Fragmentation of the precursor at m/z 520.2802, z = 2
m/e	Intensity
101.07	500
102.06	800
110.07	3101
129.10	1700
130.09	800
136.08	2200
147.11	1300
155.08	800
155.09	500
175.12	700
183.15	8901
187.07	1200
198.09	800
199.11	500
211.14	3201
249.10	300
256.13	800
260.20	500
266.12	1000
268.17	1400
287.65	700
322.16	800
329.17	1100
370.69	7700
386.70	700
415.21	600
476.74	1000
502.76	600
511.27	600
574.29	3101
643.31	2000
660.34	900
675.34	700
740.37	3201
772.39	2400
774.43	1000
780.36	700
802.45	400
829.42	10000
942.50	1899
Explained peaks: 101.07: Imm-Q | 155.08: GP internal | 175.12: y1 | 183.15: a2 | 199.11: PT internal | 211.14: b2 | 256.13: GPT internal | 268.17: b3 | 287.65: y5 2+ | 329.17: y6-H2O 2+ | 386.70: y7 2+ | 415.21: y8 2+ | 511.27: prec-H2O 2+ | 574.29: y5 | 675.34: y6 | 772.39: y7 | 829.42: y8 | 942.50: y9
Leading candidate: PLGPTPSQSR, 99%
Molecular formula: C44H74N14O15
Calculated monoisotopic mass: 1038.5458 Da
Mass error: +0.0 ppm
Share of listed intensity explained: 54%
Protein match: Solute carrier family 12 member 2 (Slc12a2, P55012)
Taxon: Mus musculus
Precursor neutral mass: 1038.546 Da
Order not fixed by the main ion series: P6-S9

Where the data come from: Species sampled: Mus musculus. Sample conditions: material: brain. The protein sample was treated with trypsin for digestion. Which instrument? Q Exactive.